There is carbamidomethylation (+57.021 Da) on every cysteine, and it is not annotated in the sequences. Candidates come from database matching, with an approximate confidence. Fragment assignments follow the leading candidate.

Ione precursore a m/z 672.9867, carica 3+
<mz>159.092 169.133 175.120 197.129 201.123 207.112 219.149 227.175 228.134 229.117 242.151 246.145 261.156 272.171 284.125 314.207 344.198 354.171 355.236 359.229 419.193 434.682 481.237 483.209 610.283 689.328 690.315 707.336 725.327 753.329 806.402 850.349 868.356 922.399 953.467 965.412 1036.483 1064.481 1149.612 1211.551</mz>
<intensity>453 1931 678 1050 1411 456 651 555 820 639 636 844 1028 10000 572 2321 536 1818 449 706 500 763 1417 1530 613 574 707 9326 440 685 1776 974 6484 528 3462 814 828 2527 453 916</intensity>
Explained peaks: 707.336 (y6), 868.356 (b8), 953.467 (y8), 1064.481 (b10), 169.133 (int(PV-28)), 354.171 (y6(2+)), 806.402 (y7), 483.209 (b9(2+)), 481.237 (y4), 197.129 (int(PV)), 261.156 (y2), 850.349 (b8-18), 1211.551 (b11), 1036.483 (a10), 965.412 (b9), 434.682 (b8(2+)), 690.315 (y6-17), 753.329 (b7), 610.283 (y5), 689.328 (y6-18), 284.125 (int(PEG)), 344.198 (int(PVF))
Interpretation: GDRGFGYDPVFVPEGYNK
Confidence in the match: firm
Modifications: none
Monoisotopic mass: 2015.9377 Da
Precursor error: +0.3 ppm
Matched intensity: 64%
Bonds covered: 9 of 17
Organism: Aquifex aeolicus
Precursor neutral mass: 2015.938 Da
Stretches of unproven order: G1-Y7, G15-Y16, N17-K18

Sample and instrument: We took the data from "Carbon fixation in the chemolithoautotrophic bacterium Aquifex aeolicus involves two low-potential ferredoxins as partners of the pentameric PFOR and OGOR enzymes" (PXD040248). This sample is of Aquifex aeolicus origin. Cells lysed, total soluble and membrane proteins solubilised in 5% SDS, trypsin digested on S-Trap micro columns; nano-LC C18 (EASY-spray) on Q Exactive Plus, top-10 data-dependent acquisition, Proteome Discoverer/Sequest search. Conditions of this sample: strain: VF5; material: cells; medium: SME mineral medium with H2/CO2 and thiosulfate; time: late exponential phase; extract: soluble fraction. Cleavage enzyme: trypsin. Method used for fragmentation: HCD.